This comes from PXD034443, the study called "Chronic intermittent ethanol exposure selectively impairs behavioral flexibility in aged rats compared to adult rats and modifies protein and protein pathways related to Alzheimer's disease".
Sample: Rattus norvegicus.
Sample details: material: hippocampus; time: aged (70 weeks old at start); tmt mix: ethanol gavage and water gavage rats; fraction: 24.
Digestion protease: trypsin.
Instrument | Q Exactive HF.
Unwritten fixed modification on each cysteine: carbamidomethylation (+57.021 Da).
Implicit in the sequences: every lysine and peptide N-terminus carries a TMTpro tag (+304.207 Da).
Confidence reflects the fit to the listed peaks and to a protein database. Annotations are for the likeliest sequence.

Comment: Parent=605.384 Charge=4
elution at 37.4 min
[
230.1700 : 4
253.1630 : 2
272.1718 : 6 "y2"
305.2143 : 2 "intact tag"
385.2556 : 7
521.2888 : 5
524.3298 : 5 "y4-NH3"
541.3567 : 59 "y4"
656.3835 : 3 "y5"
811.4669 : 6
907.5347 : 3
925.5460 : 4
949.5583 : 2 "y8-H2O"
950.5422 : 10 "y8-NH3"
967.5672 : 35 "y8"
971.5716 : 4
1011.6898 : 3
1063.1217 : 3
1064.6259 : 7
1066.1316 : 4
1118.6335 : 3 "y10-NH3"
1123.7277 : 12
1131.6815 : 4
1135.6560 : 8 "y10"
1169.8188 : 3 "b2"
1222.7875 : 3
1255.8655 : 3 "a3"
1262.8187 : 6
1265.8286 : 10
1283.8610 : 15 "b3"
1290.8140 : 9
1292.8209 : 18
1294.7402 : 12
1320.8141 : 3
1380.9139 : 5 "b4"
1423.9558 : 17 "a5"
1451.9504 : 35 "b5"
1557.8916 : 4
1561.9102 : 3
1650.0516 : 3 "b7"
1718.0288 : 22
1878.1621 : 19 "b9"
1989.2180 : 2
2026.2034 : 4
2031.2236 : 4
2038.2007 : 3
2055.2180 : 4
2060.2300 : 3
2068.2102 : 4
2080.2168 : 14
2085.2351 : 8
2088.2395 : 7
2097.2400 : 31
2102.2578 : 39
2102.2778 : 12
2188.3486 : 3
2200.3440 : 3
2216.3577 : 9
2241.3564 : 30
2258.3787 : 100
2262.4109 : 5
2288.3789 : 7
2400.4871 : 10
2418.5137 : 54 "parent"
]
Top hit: KKNPAPTIDIRPR [almost certain]
Calculated mass: 2417.5052 Da | Intensity explained: 39% | Bond coverage: 8 of 12 | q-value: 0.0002 | Species: Rattus norvegicus | Order not shown by the fragments: K1-K2, P6-T7, I10-R11, P12-R13